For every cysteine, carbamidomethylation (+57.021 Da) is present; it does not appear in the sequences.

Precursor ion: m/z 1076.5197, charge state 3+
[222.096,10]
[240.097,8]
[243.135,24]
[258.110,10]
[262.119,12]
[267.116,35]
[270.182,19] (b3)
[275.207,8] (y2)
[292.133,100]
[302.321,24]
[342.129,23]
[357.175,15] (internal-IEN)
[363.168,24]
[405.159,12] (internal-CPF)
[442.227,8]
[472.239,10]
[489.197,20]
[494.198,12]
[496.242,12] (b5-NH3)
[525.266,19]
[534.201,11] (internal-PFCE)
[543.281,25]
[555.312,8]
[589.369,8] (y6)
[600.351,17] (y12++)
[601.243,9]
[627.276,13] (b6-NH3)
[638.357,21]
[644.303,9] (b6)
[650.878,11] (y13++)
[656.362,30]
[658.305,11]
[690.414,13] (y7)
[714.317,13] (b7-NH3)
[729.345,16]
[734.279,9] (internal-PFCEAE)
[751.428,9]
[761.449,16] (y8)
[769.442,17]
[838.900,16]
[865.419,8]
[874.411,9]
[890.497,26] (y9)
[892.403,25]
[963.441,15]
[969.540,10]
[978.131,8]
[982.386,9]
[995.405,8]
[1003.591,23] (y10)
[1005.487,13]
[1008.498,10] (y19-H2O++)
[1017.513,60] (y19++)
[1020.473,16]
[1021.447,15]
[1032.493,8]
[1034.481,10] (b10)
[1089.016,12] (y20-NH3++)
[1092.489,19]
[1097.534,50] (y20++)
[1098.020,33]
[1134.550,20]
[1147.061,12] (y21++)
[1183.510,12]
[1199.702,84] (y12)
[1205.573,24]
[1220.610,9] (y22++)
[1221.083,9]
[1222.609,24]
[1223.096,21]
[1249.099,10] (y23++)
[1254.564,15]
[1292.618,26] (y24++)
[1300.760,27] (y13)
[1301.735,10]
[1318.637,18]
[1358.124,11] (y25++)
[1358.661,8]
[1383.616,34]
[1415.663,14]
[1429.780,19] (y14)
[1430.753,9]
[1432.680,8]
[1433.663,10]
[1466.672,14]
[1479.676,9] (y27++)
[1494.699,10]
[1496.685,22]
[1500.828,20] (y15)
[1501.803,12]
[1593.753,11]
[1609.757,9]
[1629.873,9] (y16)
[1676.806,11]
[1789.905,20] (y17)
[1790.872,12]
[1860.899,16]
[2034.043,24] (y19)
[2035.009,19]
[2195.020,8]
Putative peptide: GVIENMSGFVCPFCEAETPVIEATTGGVKK - confident, 99%
Mods: only the fixed ones
Theoretical neutral mass: 3226.5349 Da
Backbone bonds with an ion: 20 of 29
Precursor neutral mass: 3226.537 Da

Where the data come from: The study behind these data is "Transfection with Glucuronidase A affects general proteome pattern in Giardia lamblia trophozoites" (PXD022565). Sampled organism(s): Giardia duodenalis assemblage B. Enzymatic digestion was performed using trypsin. Peptides were fragmented with HCD and the spectra were recorded on Q Exactive HF.